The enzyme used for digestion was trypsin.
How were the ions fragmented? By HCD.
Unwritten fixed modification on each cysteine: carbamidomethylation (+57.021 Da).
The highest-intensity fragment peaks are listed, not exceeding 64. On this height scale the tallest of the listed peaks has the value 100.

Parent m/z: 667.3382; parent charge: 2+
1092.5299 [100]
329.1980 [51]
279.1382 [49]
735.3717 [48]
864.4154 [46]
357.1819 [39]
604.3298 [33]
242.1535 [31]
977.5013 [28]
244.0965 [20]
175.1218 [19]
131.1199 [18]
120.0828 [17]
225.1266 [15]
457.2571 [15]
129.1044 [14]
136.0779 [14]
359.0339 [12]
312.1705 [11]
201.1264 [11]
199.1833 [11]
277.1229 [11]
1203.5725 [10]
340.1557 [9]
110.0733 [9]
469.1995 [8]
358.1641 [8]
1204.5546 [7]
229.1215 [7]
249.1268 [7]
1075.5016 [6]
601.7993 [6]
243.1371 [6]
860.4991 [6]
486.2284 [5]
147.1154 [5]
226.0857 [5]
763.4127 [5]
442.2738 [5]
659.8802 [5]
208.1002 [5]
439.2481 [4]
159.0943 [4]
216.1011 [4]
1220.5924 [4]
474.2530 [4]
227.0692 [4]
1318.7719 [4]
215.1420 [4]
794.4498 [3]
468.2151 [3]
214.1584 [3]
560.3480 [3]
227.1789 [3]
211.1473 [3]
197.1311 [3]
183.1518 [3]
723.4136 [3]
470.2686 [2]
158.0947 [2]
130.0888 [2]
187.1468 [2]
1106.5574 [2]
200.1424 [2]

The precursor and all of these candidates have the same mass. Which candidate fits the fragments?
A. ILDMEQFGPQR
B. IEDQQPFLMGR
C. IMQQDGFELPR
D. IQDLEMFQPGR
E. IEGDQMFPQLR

D; IQDLEMFQPGR.

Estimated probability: 0.99
Interpreted peaks:
mz,ion
175.1218,y1
329.1980,y3
457.2571,y4
604.3298,y5
735.3717,y6
864.4154,y7
977.5013,y8
1092.5299,y9
1220.5924,y10
242.1535,b2
357.1819,b3
470.2686,b4
158.0947,y1-NH3
312.1705,y3-NH3
439.2481,y4-H2O
1075.5016,y9-NH3
1203.5725,y10-NH3
601.7993,y10-H2O++
225.1266,b2-NH3
340.1557,b3-NH3
214.1584,a2
442.2738,a4
201.1264,int. DL-CO
215.1420,int. LE-CO
216.1011,int. QD-CO
229.1215,int. DL
243.1371,int. LE
244.0965,int. QD
358.1641,int. DLE
486.2284,int. QDLE
120.0828,immonium F